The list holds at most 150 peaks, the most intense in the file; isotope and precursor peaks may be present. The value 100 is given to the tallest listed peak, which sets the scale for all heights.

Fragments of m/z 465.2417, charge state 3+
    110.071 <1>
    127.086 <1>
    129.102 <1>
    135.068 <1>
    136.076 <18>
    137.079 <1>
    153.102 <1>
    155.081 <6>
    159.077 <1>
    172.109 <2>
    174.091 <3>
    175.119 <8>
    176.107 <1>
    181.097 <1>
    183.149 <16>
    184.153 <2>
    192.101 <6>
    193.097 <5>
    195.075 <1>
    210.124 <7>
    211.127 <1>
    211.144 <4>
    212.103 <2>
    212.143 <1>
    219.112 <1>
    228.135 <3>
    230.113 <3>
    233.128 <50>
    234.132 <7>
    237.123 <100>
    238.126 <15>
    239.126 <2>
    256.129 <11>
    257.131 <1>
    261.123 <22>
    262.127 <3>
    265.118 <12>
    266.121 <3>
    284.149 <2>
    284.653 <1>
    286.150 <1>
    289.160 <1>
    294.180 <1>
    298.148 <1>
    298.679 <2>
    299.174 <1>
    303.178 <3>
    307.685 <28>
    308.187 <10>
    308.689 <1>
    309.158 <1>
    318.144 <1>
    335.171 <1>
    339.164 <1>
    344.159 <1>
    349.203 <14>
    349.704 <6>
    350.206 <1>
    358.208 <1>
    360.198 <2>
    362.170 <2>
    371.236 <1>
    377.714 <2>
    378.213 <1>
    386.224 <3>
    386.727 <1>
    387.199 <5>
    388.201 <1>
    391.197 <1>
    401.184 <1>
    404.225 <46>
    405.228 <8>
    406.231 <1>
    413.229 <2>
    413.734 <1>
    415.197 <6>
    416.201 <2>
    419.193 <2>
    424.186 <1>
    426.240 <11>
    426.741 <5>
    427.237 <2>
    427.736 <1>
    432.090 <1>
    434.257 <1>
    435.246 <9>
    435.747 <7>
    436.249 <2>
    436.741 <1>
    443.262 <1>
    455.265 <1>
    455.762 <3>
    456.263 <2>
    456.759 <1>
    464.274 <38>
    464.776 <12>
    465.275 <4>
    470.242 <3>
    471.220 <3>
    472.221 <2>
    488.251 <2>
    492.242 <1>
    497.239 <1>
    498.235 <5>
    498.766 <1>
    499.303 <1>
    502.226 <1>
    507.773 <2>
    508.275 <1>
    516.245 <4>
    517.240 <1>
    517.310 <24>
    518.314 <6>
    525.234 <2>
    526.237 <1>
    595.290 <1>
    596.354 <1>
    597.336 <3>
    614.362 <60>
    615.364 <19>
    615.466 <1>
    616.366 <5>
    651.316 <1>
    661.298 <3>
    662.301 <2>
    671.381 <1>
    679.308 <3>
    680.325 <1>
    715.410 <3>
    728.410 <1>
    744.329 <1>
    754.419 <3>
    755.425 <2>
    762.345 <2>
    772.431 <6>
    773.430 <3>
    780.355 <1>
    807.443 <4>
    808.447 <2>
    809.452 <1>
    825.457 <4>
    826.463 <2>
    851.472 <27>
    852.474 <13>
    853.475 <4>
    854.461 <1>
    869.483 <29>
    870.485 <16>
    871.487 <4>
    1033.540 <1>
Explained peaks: [(175.119, "y1 +R"), (303.178, "y2 +Q"), (404.225, "y3 +T"), (517.310, "y4 +I"), (614.362, "y5 +P"), (307.685, "y5²⁺"), (715.410, "y6 +T"), (358.208, "y6²⁺"), (772.431, "y7 +G"), (869.483, "y8 +P"), (435.246, "y8²⁺"), (265.118, "b2 +TY"), (362.170, "b3 +P"), (525.234, "b4 +Y"), (679.308, "b6 +PG"), (780.355, "b7 +T"), (286.150, "y2-NH3"), (387.199, "y3-NH3"), (499.303, "y4-H2O"), (596.354, "y5-H2O"), (597.336, "y5-NH3"), (298.679, "y5-H2O²⁺"), (299.174, "y5-NH3²⁺"), (349.203, "y6-H2O²⁺"), (754.419, "y7-H2O"), (377.714, "y7-H2O²⁺"), (851.472, "y8-H2O"), (426.240, "y8-H2O²⁺"), (507.773, "y9-H2O²⁺"), (344.159, "b3-H2O"), (661.298, "b6-H2O"), (762.345, "b7-H2O"), (237.123, "a2"), (497.239, "a4"), (651.316, "a6"), (127.086, "internal PG-CO"), (155.081, "internal PG"), (159.077, "internal GT"), (183.149, "internal PI-CO"), (211.144, "internal PI"), (212.103, "internal TQ-H2O"), (230.113, "internal TQ"), (233.128, "internal YP-CO"), (256.129, "internal PGT"), (261.123, "internal YP"), (318.144, "internal YPG"), (415.197, "internal PYPG"), (419.193, "internal YPGT"), (424.186, "internal YPY"), (516.245, "internal PYPGT"), (136.076, "immonium Y"), (137.079, "immonium Y iso1"), (184.153, "internal PI-CO iso1"), (234.132, "internal YP-CO iso1"), (238.126, "a2 iso1"), (239.126, "a2 iso2"), (257.131, "internal PGT iso1"), (262.127, "internal YP iso1"), (266.121, "b2 iso1"), (308.187, "y5²⁺ iso1"), (308.689, "y5²⁺ iso2"), (349.704, "y6-H2O²⁺ iso1"), (350.206, "y6-H2O²⁺ iso2"), (378.213, "y7-H2O²⁺ iso1"), (388.201, "y3-NH3 iso1"), (405.228, "y3 iso1"), (406.231, "y3 iso2"), (416.201, "internal PYPG iso1"), (426.741, "y8-H2O²⁺ iso1"), (435.747, "y8²⁺ iso1"), (436.249, "y8²⁺ iso2"), (508.275, "y9-H2O²⁺ iso1"), (518.314, "y4 iso1"), (526.237, "b4 iso1"), (615.364, "y5 iso1"), (616.366, "y5 iso2"), (662.301, "b6-H2O iso1"), (755.425, "y7-H2O iso1"), (773.430, "y7 iso1"), (852.474, "y8-H2O iso1"), (853.475, "y8-H2O iso2"), (870.485, "y8 iso1"), (871.487, "y8 iso2")]
Top hit: TYPYPGTPITQR
Confidence: near certain
Mods: none | Precursor error: -0.4 ppm | Share of listed intensity explained: 83% | Cleavages seen: 10 of 11 | Species: Homo sapiens | Measured neutral mass: 1392.703 Da

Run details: The specimen is from Homo sapiens. The protease here was trypsin. Peptides were fragmented with HCD.